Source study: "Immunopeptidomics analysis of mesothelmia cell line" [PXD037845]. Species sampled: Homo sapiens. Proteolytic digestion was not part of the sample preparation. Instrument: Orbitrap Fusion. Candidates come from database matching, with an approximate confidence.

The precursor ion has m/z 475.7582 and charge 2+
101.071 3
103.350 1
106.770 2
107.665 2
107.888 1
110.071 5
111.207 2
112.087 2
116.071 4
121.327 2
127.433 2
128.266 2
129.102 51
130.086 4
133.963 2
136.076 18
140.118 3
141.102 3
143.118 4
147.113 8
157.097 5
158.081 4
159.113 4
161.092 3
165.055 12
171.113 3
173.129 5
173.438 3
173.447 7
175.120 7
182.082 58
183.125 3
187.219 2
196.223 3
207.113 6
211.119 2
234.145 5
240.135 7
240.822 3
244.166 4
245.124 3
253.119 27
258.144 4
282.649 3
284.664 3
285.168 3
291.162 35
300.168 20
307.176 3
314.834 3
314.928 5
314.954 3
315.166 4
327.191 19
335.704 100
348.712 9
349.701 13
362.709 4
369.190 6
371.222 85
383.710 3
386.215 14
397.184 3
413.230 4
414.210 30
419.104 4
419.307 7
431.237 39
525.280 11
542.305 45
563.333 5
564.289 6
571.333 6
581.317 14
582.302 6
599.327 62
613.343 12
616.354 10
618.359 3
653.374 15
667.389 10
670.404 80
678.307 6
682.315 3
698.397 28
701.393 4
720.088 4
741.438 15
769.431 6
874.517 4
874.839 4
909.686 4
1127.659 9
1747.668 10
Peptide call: RAGEKGVAY
How sure: firm
Chemical formula: C41H67N13O13
Calculated monoisotopic mass: 949.4981 Da
Mass error: +3.9 ppm
Intensity explained: 46%
Backbone bonds with an ion: 6 of 8
Precursor neutral mass: 949.502 Da
Identified fragments: y(1)+ 182.082, y(2)+ 253.119, b(3)+ 285.168, b(4)+ 414.210, b(5)+ 542.305, b(6)+ 599.327, b(6)++ 300.168, b(7)+ 698.397, b(7)++ 349.701, b(8)+ 769.431, b(2)-NH3+ 211.119, b(4)-NH3+ 397.184, b(5)-NH3+ 525.280, b(6)-H2O+ 581.317, b(6)-NH3+ 582.302, b(6)-H2O++ 291.162, a(4)+ 386.215, a(6)+ 571.333, a(7)+ 670.404, a(8)+ 741.438, internal-GEK 315.166, immonium R-NH3 112.087, immonium Y 136.076